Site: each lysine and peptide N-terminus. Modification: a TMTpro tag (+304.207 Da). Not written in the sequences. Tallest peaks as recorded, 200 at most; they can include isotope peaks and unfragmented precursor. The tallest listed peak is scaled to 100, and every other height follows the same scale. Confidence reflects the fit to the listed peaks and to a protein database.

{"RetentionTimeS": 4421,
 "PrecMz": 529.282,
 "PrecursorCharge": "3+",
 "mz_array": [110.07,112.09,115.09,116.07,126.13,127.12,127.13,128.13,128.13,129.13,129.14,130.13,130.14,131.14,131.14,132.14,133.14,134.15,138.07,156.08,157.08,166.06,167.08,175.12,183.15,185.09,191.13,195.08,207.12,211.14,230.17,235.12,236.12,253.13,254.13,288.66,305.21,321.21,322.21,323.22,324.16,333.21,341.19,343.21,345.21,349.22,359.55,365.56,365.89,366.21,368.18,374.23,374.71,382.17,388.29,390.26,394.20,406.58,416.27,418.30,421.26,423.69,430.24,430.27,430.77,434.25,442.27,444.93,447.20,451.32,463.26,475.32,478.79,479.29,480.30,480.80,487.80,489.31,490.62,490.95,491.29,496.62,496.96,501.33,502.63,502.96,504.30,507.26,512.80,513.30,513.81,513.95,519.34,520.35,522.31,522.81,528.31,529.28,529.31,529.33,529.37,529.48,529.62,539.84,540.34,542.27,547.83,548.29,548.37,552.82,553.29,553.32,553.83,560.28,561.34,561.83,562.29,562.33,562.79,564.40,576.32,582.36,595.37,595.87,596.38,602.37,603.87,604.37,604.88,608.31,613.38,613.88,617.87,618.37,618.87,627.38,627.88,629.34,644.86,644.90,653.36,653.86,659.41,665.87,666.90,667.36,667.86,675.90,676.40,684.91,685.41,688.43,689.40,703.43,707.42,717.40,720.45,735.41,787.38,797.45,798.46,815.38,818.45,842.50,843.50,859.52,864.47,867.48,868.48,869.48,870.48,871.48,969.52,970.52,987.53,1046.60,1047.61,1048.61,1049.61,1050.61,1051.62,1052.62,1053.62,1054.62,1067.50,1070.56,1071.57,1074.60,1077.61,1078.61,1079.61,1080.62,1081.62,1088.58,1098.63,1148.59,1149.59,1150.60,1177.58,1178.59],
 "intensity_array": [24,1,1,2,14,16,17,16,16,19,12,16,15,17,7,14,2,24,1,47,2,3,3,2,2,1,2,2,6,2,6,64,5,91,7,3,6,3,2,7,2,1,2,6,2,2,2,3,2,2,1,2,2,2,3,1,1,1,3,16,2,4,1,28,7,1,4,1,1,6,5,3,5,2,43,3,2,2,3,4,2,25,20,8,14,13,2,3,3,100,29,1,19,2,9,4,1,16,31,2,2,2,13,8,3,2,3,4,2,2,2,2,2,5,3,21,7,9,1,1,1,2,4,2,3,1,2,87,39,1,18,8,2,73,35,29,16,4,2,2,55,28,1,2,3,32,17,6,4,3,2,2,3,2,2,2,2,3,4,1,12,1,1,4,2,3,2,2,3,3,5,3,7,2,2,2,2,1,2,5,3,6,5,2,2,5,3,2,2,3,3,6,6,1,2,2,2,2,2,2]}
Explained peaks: immonium H = 110.07, immonium R-NH3 = 112.09, tag reporter = 126.13, tag reporter = 127.12, tag reporter = 127.13, tag reporter = 128.13, tag reporter = 128.13, tag reporter = 129.13, tag reporter = 129.14, tag reporter = 130.13, tag reporter = 130.14, tag reporter = 131.14, tag reporter = 131.14, tag reporter = 132.14, tag reporter = 133.14, tag reporter = 134.15, y1-H2O+ = 138.07, y1+ = 156.08, y1+ isotope = 157.08, internal PS-H2O = 167.08, internal PL-CO = 183.15, internal PS = 185.09, internal PL = 211.14, y2-H2O+ = 235.12, y2-H2O+ isotope = 236.12, y2+ = 253.13, y2+ isotope = 254.13, cleaved tag = 305.21, internal PSR = 341.19, y3+ = 366.21, b1+ = 418.30, b5-H2O++ = 421.26, b5++ = 430.27, b5++ isotope = 430.77, y4+ = 463.26, b6++ = 478.79, b6++ isotope = 479.29, precursor-H3PO4+++ = 496.62, precursor-H3PO4+++ isotope = 496.96, b2-H2O+ = 501.33, b7-H3PO4++ = 513.30, b7-H3PO4++ isotope = 513.81, b2+ = 519.34, b2+ isotope = 520.35, precursor+++ = 529.28, b7-H2O++ = 553.29, b8-H3PO4++ = 561.83, b7++ = 562.29, b8-H3PO4++ isotope = 562.33, b7++ isotope = 562.79, b9-H3PO4++ = 618.37, b9-H3PO4++ isotope = 618.87, y6-H3PO4+ = 629.34, b10-H3PO4++ = 666.90, b9++ = 667.36, b9++ isotope = 667.86, b4+ = 703.43, b5-NH3+ = 842.50, b5-NH3+ isotope = 843.50, b5+ = 859.52, y9-H3PO4+ = 969.52, y9-H3PO4+ isotope = 970.52, y9+ = 1067.50, y10-H3PO4+ = 1070.56, y10-H3PO4+ isotope = 1071.57
Putative peptide: LTPSRPS[Phospho]PLPH 99%
Modifications: phosphorylation on S7
Chemical formula: C62[13C]7H114N17[15N]2O21P
Calculated monoisotopic mass: 1584.8350 Da
Matched intensity: 57%
Bonds covered: 9 of 10
Observed mass: 1584.824 Da
Termini: one end was not made by the enzyme
Order not fixed by the main ion series: P3-S4

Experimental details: Phosphoproteomics runs (pSer/pThr/pTyr) of TMT-labelled multiplexed samples, acquired in several TMT batches, each fractionated before LC-MS. Enzyme: trypsin. Fragmentation was done with HCD.